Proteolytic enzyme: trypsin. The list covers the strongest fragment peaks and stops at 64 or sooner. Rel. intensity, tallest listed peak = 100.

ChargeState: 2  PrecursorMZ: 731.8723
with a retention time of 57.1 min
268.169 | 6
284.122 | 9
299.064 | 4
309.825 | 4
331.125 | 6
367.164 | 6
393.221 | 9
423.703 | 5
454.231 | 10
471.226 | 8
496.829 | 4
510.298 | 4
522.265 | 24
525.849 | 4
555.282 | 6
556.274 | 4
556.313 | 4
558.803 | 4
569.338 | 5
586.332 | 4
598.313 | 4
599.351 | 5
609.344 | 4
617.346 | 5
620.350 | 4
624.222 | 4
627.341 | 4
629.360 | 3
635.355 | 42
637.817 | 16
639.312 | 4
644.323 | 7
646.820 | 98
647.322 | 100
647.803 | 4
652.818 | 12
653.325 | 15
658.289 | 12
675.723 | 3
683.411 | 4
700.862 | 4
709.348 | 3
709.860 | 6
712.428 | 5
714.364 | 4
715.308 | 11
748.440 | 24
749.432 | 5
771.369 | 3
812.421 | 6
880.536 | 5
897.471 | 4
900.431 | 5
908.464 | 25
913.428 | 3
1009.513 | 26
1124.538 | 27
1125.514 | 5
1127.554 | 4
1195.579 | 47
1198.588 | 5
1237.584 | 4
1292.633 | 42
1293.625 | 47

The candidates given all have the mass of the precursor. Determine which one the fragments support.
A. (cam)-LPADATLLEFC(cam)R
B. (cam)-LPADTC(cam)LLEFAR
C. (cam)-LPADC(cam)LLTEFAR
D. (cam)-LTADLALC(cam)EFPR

B, (cam)-LPADTC(cam)LLEFAR.

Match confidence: 0.85
Fragment assignments:
647.322  y11 2+ M+1
646.820  y11 2+
1293.625  y11 M+1
1195.579  y10
635.355  y5
1292.633  y11
1124.538  y9
1009.513  y8
908.464  y7
748.440  y6
522.265  y4
637.817  y11-H2O 2+
658.289  PADTC(cam)L internal
715.308  b6
454.231  b4
393.221  y3
284.122  PAD internal
268.169  b2
555.282  b5
617.346  y5-H2O